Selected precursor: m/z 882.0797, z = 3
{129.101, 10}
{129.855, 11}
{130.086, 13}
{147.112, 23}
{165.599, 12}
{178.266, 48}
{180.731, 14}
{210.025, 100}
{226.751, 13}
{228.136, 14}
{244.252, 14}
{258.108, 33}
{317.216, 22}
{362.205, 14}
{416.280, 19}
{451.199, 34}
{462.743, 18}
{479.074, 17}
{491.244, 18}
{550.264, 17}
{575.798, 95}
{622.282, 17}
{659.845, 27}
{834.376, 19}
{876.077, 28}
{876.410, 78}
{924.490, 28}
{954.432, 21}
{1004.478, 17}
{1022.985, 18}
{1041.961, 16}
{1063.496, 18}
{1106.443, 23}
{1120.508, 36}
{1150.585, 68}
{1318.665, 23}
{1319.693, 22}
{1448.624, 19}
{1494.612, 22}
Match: EQLTEHNGTDNSPAPEHNQEVGLK
Estimated confidence: 90%
Formula: C109H170N34O43
Monoisotopic mass: 2643.2161 Da
Precursor error: +0.4 ppm
Intensity explained: 51%
Bond coverage: 7 of 23
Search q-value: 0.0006
From protein: G kinase-anchoring protein 1 (Gkap1, Q9JMB0)
Taxon: Mus musculus
Residues whose order the peaks leave open: E1-Q2, L3-S12, P13-A14, P15-E16, H17-E20, G22-L23
Interpreted peaks: 129.101 y1-H2O, 130.086 y1-NH3, 147.112 y1, 258.108 b2, 317.216 y3, 416.280 y4, 462.743 y8(2+), 575.798 y10(2+), 659.845 y12(2+), 834.376 b7-H2O, 876.077 prec-H2O(3+), 876.410 prec-NH3(3+), 924.490 y8, 1041.961 b19-NH3(2+), 1106.443 b20-NH3(2+), 1150.585 y10, 1318.665 y12

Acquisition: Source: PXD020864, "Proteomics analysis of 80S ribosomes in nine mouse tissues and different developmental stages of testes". The sample comes from Mus musculus. The study profiles the protein composition of 80S monosomes purified from nine adult mouse tissues to look for tissue-specific ribosome heterogeneity. It also profiles testes at 1, 2, 3 and 4 weeks after birth to follow ribosome composition during testis development. Sample details: material: testis; time: adult; extract: 80S ribosome (monosome) proteins. Enzyme: trypsin. Mass spectrometer Orbitrap Fusion Lumos, fragmentation HCD.